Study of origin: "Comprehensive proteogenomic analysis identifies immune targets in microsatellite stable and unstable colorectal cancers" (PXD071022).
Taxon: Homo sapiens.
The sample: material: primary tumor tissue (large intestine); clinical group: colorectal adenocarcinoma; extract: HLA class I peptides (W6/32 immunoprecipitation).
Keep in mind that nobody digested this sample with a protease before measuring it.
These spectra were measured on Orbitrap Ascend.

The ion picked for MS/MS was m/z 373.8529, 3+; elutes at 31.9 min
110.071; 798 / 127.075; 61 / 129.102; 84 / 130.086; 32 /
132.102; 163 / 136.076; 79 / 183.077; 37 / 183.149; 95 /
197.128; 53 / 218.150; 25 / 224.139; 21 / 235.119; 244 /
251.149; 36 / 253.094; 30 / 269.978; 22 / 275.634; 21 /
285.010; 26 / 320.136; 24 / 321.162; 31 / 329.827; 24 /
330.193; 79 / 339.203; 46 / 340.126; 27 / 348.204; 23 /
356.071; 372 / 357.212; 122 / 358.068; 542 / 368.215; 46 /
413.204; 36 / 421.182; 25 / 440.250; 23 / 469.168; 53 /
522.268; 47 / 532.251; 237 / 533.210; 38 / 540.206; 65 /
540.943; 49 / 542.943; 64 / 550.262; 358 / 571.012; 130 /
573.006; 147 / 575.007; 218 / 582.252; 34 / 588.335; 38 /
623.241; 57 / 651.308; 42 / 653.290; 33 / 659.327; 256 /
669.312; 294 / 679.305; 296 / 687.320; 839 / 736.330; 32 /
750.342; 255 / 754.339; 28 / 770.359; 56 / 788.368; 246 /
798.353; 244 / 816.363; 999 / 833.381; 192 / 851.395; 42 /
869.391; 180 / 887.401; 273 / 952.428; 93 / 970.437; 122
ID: HPISDHEATL
Est. probability: 65%
Also possible: HPLSDHEATL (35%)
Neutral mass: 1118.537 Da
Fragment annotation for the first candidate:
110.071; 798 Imm-H / 127.075; 61 none / 129.102; 84 none / 130.086; 32 none /
132.102; 163 y1 / 136.076; 79 none / 183.077; 37 none / 183.149; 95 none /
197.128; 53 none / 218.150; 25 none / 224.139; 21 none / 235.119; 244 b2 /
251.149; 36 none / 253.094; 30 internal DH / 269.978; 22 none / 275.634; 21 b5(2+) /
285.010; 26 none / 320.136; 24 none / 321.162; 31 none / 329.827; 24 none /
330.193; 79 b3-H2O / 339.203; 46 none / 340.126; 27 internal SDH / 348.204; 23 b3 /
356.071; 372 none / 357.212; 122 none / 358.068; 542 none / 368.215; 46 none /
413.204; 36 internal PISD / 421.182; 25 none / 440.250; 23 none / 469.168; 53 internal SDHE /
522.268; 47 a5 / 532.251; 237 b5-H2O / 533.210; 38 none / 540.206; 65 none /
540.943; 49 none / 542.943; 64 none / 550.262; 358 b5 / 571.012; 130 none /
573.006; 147 none / 575.007; 218 none / 582.252; 34 none / 588.335; 38 none /
623.241; 57 none / 651.308; 42 none / 653.290; 33 none / 659.327; 256 a6 /
669.312; 294 b6-H2O / 679.305; 296 internal PISDHE / 687.320; 839 b6 / 736.330; 32 none /
750.342; 255 none / 754.339; 28 y7-H2O / 770.359; 56 none / 788.368; 246 a7 /
798.353; 244 b7-H2O / 816.363; 999 b7 / 833.381; 192 none / 851.395; 42 none /
869.391; 180 b8-H2O / 887.401; 273 b8 / 952.428; 93 none / 970.437; 122 b9-H2O